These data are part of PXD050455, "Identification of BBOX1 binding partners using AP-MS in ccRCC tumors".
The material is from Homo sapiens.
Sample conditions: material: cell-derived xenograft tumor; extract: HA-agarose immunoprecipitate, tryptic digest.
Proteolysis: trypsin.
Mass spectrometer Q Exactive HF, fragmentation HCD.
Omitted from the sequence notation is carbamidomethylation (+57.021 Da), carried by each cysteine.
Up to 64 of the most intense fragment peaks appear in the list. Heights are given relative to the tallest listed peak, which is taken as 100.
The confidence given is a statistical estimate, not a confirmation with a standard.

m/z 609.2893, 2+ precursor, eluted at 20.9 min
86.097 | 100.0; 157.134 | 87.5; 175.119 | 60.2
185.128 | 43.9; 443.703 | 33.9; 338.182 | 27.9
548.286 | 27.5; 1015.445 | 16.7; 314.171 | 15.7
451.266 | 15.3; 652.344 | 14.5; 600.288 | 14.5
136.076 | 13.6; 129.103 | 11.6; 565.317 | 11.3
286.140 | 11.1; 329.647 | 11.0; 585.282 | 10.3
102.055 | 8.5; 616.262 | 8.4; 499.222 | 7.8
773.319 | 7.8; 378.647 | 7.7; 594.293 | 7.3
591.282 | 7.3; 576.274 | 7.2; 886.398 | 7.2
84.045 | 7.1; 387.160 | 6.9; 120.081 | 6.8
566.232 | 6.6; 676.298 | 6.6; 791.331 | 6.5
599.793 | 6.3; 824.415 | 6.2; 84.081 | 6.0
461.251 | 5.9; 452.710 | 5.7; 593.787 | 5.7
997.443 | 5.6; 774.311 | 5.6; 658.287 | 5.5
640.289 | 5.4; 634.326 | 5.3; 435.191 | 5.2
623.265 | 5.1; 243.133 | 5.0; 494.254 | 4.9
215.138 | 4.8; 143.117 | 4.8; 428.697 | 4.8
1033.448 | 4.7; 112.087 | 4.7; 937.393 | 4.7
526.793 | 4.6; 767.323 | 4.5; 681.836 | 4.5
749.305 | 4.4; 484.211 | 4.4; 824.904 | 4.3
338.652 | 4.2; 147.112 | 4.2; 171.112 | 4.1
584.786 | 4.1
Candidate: ALELDSNLYR with an aluminium ion in place of three protons (+23.958 Da) (unlocalised), probability 0.90
Measured neutral mass: 1216.564 Da
What each peak is:
86.097 | 100.0 "immonium L/I"; 157.134 | 87.5 "a2"; 175.119 | 60.2 "y1"
185.128 | 43.9 "b2"; 443.703 | 33.9 "y7-H2O(2+)"; 338.182 | 27.9 "y2"
548.286 | 27.5 "y4-NH3"; 1015.445 | 16.7 "y8-H2O"; 314.171 | 15.7 "b3"
451.266 | 15.3 "y3"; 652.344 | 14.5 "y5"; 600.288 | 14.5 "parent-H2O(2+)"
136.076 | 13.6 "immonium Y"; 129.103 | 11.6 "?"; 565.317 | 11.3 "y4"
286.140 | 11.1 "?"; 329.647 | 11.0 "?"; 585.282 | 10.3 "?"
102.055 | 8.5 "immonium E"; 616.262 | 8.4 "?"; 499.222 | 7.8 "?"
773.319 | 7.8 "y6-H2O"; 378.647 | 7.7 "?"; 594.293 | 7.3 "?"
591.282 | 7.3 "?"; 576.274 | 7.2 "?"; 886.398 | 7.2 "y7-H2O"
84.045 | 7.1 "immonium E-H2O"; 387.160 | 6.9 "y6-H2O(2+)"; 120.081 | 6.8 "?"
566.232 | 6.6 "b5"; 676.298 | 6.6 "?"; 791.331 | 6.5 "y6"
599.793 | 6.3 "?"; 824.415 | 6.2 "?"; 84.081 | 6.0 "?"
461.251 | 5.9 "?"; 452.710 | 5.7 "y7(2+)"; 593.787 | 5.7 "?"
997.443 | 5.6 "?"; 774.311 | 5.6 "y6-NH3"; 658.287 | 5.5 "?"
640.289 | 5.4 "?"; 634.326 | 5.3 "y5-H2O"; 435.191 | 5.2 "?"
623.265 | 5.1 "?"; 243.133 | 5.0 "int. LE"; 494.254 | 4.9 "?"
215.138 | 4.8 "int. LE-CO"; 143.117 | 4.8 "?"; 428.697 | 4.8 "?"
1033.448 | 4.7 "y8"; 112.087 | 4.7 "immonium R-NH3"; 937.393 | 4.7 "?"
526.793 | 4.6 "?"; 767.323 | 4.5 "b7"; 681.836 | 4.5 "?"
749.305 | 4.4 "b7-H2O"; 484.211 | 4.4 "?"; 824.904 | 4.3 "?"
338.652 | 4.2 "?"; 147.112 | 4.2 "?"; 171.112 | 4.1 "?"
584.786 | 4.1 "?"